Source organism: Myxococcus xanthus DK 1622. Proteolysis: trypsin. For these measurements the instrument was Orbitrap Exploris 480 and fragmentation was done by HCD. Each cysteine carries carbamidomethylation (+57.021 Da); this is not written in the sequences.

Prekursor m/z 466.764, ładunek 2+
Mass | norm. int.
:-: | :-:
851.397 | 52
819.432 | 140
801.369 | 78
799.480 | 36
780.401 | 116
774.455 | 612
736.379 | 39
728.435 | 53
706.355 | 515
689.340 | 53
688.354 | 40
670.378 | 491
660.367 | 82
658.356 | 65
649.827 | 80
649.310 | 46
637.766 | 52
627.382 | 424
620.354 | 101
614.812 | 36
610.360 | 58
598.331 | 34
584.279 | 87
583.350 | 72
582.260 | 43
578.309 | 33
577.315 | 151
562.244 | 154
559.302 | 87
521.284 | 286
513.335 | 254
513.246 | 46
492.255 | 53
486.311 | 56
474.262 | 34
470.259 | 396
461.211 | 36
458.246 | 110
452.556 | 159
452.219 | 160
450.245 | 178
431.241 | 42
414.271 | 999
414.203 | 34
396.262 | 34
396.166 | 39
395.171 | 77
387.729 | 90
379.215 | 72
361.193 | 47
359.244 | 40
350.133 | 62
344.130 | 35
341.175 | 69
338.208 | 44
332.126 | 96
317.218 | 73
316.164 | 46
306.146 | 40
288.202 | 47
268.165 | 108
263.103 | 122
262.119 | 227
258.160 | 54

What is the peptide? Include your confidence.
SAFNVPGIK
Posterior probability: 0.99

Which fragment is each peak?
- 317.218: y3
- 414.271: y4
- 513.335: y5
- 627.382: y6
- 774.455: y7
- 387.729: y7(2+)
- 306.146: b3
- 396.262: y4-H2O
- 610.360: y6-NH3
- 379.215: y7-NH3(2+)
- 458.246: parent-NH3(2+)
- 268.165: internal PGI

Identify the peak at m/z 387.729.
The peak at m/z 387.729 is the ion y7(2+), which here means the last 7 residues (FNVPGIK), charge 2+.

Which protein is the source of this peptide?
DNA 3'-5' helicase II (BHS09_27440, A0AAE6G3R7), residues 323 to 331 (other genes whose proteins hold it: 1).